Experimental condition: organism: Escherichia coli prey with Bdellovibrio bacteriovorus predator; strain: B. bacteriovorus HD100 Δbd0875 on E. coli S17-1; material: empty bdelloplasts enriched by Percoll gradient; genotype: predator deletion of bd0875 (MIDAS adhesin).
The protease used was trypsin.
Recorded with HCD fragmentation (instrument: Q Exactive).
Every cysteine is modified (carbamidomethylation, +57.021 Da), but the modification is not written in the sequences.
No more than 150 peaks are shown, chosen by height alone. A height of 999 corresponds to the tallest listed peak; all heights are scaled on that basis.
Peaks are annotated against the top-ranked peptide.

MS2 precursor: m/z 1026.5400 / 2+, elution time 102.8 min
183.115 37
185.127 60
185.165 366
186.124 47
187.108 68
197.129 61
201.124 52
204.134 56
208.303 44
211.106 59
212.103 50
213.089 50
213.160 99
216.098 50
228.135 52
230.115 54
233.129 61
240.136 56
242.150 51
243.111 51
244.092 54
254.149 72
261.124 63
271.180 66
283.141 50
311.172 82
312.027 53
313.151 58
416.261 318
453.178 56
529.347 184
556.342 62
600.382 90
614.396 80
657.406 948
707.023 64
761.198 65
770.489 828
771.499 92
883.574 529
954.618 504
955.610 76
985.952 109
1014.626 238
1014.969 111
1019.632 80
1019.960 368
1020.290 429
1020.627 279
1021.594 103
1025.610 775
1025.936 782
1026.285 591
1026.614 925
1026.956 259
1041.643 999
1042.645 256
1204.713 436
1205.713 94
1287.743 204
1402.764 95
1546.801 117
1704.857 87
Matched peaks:
416.261  y4
529.347  y5
600.382  y6
657.406  y7
770.489  y8
883.574  y9
954.618  y10
1041.643  y11
1204.713  y12
213.160  b2
271.180  y2-NH3
1287.743  y13-CH4SO
1402.764  y14-CH4SO
185.165  a2
185.127  internal IA
212.103  internal AGT-H2O
216.098  internal GTG
230.115  internal AGT
242.150  internal IAG
771.499  y8 isotope
1042.645  y11 isotope
1205.713  y12 isotope
Leading candidate: VIAGTGSDM(+15.99)YSAIIGAIGALR (confidence 99%)
Mods: oxidation on M9
Elemental formula: C89H150N24O29S
Precursor error: -3.3 ppm
Share of listed intensity explained: 48%
Cleavages seen: 10 of 20
Measured neutral mass: 2051.065 Da
Stretches of unproven order: V1-I2, A3-M9, G18-R21